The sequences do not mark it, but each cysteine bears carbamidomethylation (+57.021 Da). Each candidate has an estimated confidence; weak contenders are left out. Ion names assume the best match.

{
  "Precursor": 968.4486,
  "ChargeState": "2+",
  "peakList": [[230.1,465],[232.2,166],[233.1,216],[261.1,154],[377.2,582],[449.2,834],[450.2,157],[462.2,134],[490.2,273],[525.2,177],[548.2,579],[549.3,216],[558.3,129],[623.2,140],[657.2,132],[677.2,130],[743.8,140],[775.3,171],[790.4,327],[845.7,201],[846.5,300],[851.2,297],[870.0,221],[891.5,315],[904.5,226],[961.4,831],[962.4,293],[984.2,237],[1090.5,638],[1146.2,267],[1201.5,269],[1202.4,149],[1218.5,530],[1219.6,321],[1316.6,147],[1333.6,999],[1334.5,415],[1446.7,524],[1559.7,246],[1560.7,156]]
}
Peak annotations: y2 +GR (232.2), y4 +GC (449.2), y5 +V (548.2), y6 +E (677.2), y7 +L (790.4), y8 +N (904.5), y9 +G (961.4), y10 +E (1090.5), y11 +Q (1218.5), y12 +D (1333.6), y13 +L (1446.7), y14 +L (1559.7), b2 +TQ (230.1), b3 +M[+15.9949] (377.2), b4 +L (490.2), b7 +LDQ (846.5), y11-NH3 (1201.5), y12-NH3 (1316.6), a4 (462.2), y4 M+1 (450.2), y5 M+1 (549.3), y9 M+1 (962.4), y11-NH3 M+1 (1202.4), y11 M+1 (1219.6), y12 M+1 (1334.5), y14 M+1 (1560.7)
Peptide call: TQM[+15.9949]LLDQEGNLEVGCGR
Estimated probability: 0.99
Modifications: oxidation on M3 | Calculated mass: 1934.8826 Da | Mass error: +0.0 ppm | Share of listed intensity explained: 78% | Backbone bonds with an ion: 13 of 16 | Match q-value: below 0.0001 | Source protein: Phage Tail Collar (Tery_1091, Q116W7) | Residues: 501-517 | Organism: Trichodesmium erythraeum | Precursor neutral mass: 1934.883 Da | Residues whose order the peaks leave open: T1-Q2, G14-C15, G16-R17

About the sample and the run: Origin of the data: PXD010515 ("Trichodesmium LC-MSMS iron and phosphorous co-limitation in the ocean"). This one is from Trichodesmium erythraeum IMS101. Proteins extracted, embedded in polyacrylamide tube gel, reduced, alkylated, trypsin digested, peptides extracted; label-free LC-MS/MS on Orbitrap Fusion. Sample conditions: strain: IMS101. Proteolytic enzyme: trypsin. MS used: Orbitrap Fusion. Fragment tolerance: 0.5 m/z.